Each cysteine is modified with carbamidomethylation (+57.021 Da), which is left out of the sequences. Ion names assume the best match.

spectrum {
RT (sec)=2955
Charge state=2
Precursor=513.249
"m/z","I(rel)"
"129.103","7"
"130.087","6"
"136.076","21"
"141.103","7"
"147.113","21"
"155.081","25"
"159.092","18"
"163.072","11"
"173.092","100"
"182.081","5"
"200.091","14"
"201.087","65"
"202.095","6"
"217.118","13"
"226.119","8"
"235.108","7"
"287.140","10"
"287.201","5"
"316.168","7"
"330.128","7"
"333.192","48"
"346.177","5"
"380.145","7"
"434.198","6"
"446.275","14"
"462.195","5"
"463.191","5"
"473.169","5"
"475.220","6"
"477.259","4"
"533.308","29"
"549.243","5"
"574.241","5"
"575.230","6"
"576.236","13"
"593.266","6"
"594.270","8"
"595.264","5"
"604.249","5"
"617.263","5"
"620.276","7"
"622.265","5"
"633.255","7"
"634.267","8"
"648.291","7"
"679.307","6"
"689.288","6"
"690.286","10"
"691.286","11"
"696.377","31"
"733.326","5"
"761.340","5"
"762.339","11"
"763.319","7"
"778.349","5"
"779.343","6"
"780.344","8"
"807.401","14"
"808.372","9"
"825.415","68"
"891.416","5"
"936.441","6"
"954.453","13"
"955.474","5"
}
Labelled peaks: 129.103 -> y1-H2O, 130.087 -> y1-NH3, 136.076 -> immonium Y, 147.113 -> y1, 159.092 -> immonium W, 173.092 -> a2, 201.087 -> b2, 316.168 -> y2-NH3, 330.128 -> b3, 333.192 -> y2, 380.145 -> int EYS, 446.275 -> y3, 533.308 -> y4, 696.377 -> y5, 807.401 -> y6-H2O, 825.415 -> y6, 936.441 -> y7-H2O, 954.453 -> y7
Likeliest peptide: AEEYSLWK
Match probability: 99%
Could also be: none
Molecular formula: C48H68N10O15
Calculated mass: 1024.4866 Da
Matched intensity: 59%
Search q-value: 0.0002
Organism: Aspergillus oryzae
Order not fixed by the main ion series: none

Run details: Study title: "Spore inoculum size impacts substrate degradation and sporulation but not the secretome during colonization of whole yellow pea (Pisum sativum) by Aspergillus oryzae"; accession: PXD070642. Organisms in this study: Lathyrus oleraceus and Aspergillus oryzae RIB40. Experimental condition: material: aqueous extract of colonized pea; time: 7 days; medium: whole yellow pea (solid-state fermentation). Digestion enzyme: trypsin. The measurements were made on Orbitrap Exploris 480.